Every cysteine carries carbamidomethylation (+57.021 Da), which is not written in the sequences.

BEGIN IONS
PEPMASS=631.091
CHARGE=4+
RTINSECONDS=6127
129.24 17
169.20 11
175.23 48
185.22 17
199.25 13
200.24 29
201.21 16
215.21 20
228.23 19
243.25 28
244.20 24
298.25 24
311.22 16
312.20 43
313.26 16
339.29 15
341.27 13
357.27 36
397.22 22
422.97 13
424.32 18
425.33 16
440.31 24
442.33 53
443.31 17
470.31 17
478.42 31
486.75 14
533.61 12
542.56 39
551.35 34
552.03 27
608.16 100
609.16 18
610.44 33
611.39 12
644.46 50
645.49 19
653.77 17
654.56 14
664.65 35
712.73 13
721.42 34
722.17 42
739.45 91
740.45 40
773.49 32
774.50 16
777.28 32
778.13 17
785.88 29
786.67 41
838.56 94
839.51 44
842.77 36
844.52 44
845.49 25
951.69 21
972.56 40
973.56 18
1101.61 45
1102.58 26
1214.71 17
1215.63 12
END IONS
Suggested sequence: KALEPAEVLENLLEQAEGFKHR
Estimated confidence: 99%
Calculated mass: 2520.3336 Da
Cleavages seen: 17 of 21
Measured neutral mass: 2520.335 Da
Explained peaks: y1 175.23, y2 312.20, y3 440.31, y5 644.46, y6 773.49, y7 844.52, y7++ 422.97, y8 972.56, y9 1101.61, y9++ 551.35, y10 1214.71, y10++ 608.16, y11++ 664.65, y12++ 721.42, y13++ 785.88, y14++ 842.77, b2 200.24, b4 442.33, b6 610.44, b7 739.45, b8 838.56, b9 951.69, b4-H2O 424.32, b4 iso1 443.31, b6 iso1 611.39, y5 iso1 645.49, b7 iso1 740.45, y6 iso1 774.50, y7 iso1 845.49, y8 iso1 973.56, y9 iso1 1102.58, y10 iso1 1215.63

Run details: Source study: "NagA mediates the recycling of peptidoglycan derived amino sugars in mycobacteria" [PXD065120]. Sample organism: Mycolicibacterium smegmatis. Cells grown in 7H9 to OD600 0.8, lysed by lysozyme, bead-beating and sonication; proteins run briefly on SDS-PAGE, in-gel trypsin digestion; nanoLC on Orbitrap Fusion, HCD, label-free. Sample details: material: whole cells; medium: Middlebrook 7H9; time: mid-exponential phase (OD600 0.8); genotype: wild type. Enzyme used for proteolysis: trypsin. Instrument: Orbitrap Fusion. Expect fragment mass errors of up to 0.5 m/z.